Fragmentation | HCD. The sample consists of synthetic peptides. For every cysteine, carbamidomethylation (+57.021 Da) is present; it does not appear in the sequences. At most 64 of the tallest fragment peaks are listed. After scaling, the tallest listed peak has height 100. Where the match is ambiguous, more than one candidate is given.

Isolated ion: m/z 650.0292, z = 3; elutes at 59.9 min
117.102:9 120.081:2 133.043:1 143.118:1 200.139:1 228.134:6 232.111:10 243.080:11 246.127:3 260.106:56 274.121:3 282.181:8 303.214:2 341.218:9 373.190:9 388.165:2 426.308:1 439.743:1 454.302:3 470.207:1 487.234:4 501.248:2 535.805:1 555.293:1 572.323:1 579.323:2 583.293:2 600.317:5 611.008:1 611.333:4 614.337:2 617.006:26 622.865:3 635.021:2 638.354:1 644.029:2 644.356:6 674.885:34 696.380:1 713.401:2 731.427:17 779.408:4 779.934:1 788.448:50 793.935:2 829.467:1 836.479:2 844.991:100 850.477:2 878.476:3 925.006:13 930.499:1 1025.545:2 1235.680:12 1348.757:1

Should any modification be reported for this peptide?
No, there is none to report.

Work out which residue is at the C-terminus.
Lysine, K.

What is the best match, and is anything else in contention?
VCLNILPLFVEAFERK
Conf.: firm
Could also be: nothing close

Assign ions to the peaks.
y2 at 303.214; y4 at 579.323; y6 at 779.408; y7 at 878.476; y7(2+) at 439.743; y8 at 1025.545; y10 at 1235.680; y11 at 1348.757; y11(2+) at 674.885; y12(2+) at 731.427; y13(2+) at 788.448; y14(2+) at 844.991; y15(2+) at 925.006; y15(3+) at 617.006; b2 at 260.106; b3 at 373.190; b4 at 487.234; b5 at 600.317; b6 at 713.401; y13-NH3(2+) at 779.934; y14-NH3(2+) at 836.479; b4-NH3 at 470.207; b5-NH3 at 583.293; b6-NH3 at 696.380; a2 at 232.111; a5 at 572.323; precursor-H2O(3+) at 644.029; precursor-NH3(3+) at 644.356; internal LN-CO at 200.139; internal LN at 228.134; internal CL-CO at 246.127; internal CL at 274.121; internal LNI at 341.218; internal CLN at 388.165; internal LNIL at 454.302; internal CLNI at 501.248; immonium F at 120.081; immonium C(cam) at 133.043